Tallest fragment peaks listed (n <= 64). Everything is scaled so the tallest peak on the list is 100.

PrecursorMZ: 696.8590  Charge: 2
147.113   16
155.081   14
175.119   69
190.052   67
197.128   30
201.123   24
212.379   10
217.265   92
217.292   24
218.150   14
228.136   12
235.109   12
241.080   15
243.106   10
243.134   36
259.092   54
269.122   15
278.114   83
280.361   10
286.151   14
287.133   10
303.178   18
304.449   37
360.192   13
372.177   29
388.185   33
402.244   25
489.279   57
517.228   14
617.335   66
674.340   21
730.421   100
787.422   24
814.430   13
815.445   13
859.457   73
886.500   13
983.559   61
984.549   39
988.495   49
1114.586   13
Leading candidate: QYLEELQSVQR (0.99)
PTMs: none
Monoisotopic mass: 1391.7045 Da
Matched intensity: 41%
Cleavages seen: 8 of 10
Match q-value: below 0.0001
From protein: Myosin phosphatase Rho-interacting protein (MPRIP, Q6WCQ1)
Protein positions: 808-818
Protein's organism: Homo sapiens
Observed mass: 1391.703 Da
Residues the ladder does not order: Q1-L3
Matched peaks:
- 175.12: y1
- 286.15: y2-NH3
- 303.18: y2
- 372.18: int. LEE
- 388.19: b3-NH3
- 402.24: y3
- 489.28: y4
- 517.23: b4-NH3
- 617.34: y5
- 730.42: y6
- 859.46: y7
- 988.50: y8

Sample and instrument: Material from Homo sapiens was analysed. Sample details: material: cells; extract: streptavidin pull-down of biotinylated proteins. The proteins were cleaved with trypsin. MS used: Q Exactive HF. Charge deconvolution was applied to those fragments whose charge was readable.